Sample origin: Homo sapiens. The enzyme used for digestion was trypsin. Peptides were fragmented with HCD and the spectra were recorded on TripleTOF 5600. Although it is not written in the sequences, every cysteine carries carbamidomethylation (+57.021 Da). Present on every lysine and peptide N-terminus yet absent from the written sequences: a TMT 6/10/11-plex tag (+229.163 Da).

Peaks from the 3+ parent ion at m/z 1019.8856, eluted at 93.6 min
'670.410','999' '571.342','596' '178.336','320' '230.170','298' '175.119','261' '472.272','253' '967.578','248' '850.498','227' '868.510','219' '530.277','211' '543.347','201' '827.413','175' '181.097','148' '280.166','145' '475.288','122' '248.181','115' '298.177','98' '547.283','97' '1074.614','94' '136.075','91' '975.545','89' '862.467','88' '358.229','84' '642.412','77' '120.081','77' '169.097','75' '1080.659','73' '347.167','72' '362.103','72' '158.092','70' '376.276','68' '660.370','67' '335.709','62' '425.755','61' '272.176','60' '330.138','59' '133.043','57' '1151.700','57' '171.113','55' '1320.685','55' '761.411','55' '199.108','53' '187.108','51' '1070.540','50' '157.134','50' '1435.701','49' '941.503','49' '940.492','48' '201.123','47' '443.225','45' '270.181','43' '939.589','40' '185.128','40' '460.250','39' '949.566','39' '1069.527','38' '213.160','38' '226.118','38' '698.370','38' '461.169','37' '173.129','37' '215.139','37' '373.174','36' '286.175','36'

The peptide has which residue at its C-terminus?
Arginine, R.

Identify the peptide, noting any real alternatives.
{"QNVVPTVLALGSDVDMDVLTTLSLGDR": "99%"}

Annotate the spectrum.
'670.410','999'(b4) '571.342','596'(b3) '178.336','320'(unassigned) '230.170','298'(tag ion) '175.119','261'(y1) '472.272','253'(b2) '967.578','248'(b7) '850.498','227'(b6-H2O) '868.510','219'(b6) '530.277','211'(unassigned) '543.347','201'(a3) '827.413','175'(unassigned) '181.097','148'(int. PT-H2O) '280.166','145'(int. VPT-H2O) '475.288','122'(unassigned) '248.181','115'(unassigned) '298.177','98'(int. VPT) '547.283','97'(y5) '1074.614','94'(y10) '136.075','91'(unassigned) '975.545','89'(y9) '862.467','88'(y8) '358.229','84'(b1) '642.412','77'(a4) '120.081','77'(unassigned) '169.097','75'(unassigned) '1080.659','73'(b8) '347.167','72'(y3) '362.103','72'(int. DMD) '158.092','70'(y1-NH3) '376.276','68'(unassigned) '660.370','67'(y6) '335.709','62'(unassigned) '425.755','61'(unassigned) '272.176','60'(unassigned) '330.138','59'(y3-NH3) '133.043','57'(unassigned) '1151.700','57'(b9) '171.113','55'(int. LG) '1320.685','55'(y12) '761.411','55'(y7) '199.108','53'(int. PT) '187.108','51'(unassigned) '1070.540','50'(unassigned) '157.134','50'(int. LA-CO) '1435.701','49'(y13) '941.503','49'(unassigned) '940.492','48'(unassigned) '201.123','47'(int. TV) '443.225','45'(y4-NH3) '270.181','43'(unassigned) '939.589','40'(a7) '185.128','40'(int. LA) '460.250','39'(y4) '949.566','39'(b7-H2O) '1069.527','38'(unassigned) '213.160','38'(int. VL) '226.118','38'(unassigned) '698.370','38'(unassigned) '461.169','37'(int. DVDM) '173.129','37'(int. TV-CO) '215.139','37'(int. LT) '373.174','36'(int. LGSD) '286.175','36'(unassigned)

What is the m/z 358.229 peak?
For m/z 358.229, the assignment is b1: the first residue (Q), charge 1+.

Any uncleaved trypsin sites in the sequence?
No missed sites.

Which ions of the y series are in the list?
y1, y3, y4, y5, y6, y7, y8, y9, y10, y12 and y13.